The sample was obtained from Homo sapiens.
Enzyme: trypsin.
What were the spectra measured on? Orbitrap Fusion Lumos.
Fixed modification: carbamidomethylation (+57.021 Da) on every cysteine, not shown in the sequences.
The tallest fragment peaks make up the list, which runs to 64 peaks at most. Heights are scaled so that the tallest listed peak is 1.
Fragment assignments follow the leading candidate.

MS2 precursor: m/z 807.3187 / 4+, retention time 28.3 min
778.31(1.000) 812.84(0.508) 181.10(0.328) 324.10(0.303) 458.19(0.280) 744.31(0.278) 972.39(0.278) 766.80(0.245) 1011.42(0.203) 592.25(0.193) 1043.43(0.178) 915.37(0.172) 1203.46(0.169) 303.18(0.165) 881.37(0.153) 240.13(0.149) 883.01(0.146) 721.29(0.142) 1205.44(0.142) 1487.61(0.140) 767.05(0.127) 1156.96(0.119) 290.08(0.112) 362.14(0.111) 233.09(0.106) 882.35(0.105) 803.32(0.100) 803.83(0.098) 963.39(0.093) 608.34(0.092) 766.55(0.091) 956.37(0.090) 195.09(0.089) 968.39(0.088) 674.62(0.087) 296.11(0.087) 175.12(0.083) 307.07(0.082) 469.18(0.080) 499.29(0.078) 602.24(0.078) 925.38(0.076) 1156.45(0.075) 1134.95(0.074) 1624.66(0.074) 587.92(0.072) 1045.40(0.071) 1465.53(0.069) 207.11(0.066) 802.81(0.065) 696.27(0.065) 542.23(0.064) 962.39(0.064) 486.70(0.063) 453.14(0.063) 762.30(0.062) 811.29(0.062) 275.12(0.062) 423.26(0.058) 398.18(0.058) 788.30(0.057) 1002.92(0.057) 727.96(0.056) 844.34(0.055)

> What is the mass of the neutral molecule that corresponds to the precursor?
Neutral mass: 3225.246 Da; formula: (m/z − 1.00728) × 4.

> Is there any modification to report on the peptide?
No modifications to list.

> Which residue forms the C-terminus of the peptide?
R, that is, arginine.

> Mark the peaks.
{"y1": 175.12, "y3": 303.18, "y5": 592.25, "y6": 721.29, "y7": 778.31, "y8": 915.37, "y8++": 458.19, "y9": 972.39, "y9++": 486.70, "y10": 1043.43, "y11": 1203.46, "y11++": 602.24, "y14": 1487.61, "y14++": 744.31, "y15": 1624.66, "y15++": 812.84, "y15+++": 542.23, "y16++": 881.37, "y16+++": 587.92, "y18++": 1011.42, "y18+++": 674.62, "y19+++": 727.96, "y20++": 1134.95, "y22+++": 844.34, "y24+++": 925.38, "y25+++": 968.39, "y26++++": 766.55, "b2": 324.10, "b3": 453.14, "b5": 696.27, "b6": 811.29, "b11": 1465.53, "b19++": 1156.45, "y15-H2O++": 803.83, "y18-NH3++": 1002.92, "a2": 296.11, "precursor-H2O++++": 802.81, "int(HG)": 195.09, "int(HH)": 275.12, "int(CE)": 290.08, "int(PYH)": 398.18, "y26++++ iso1": 766.80, "y26++++ iso2": 767.05, "b19++ iso1": 1156.96}

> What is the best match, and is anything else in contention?
YCEKDDFSCPYHHGNLCAGHGECEAGR
Posterior probability: 99%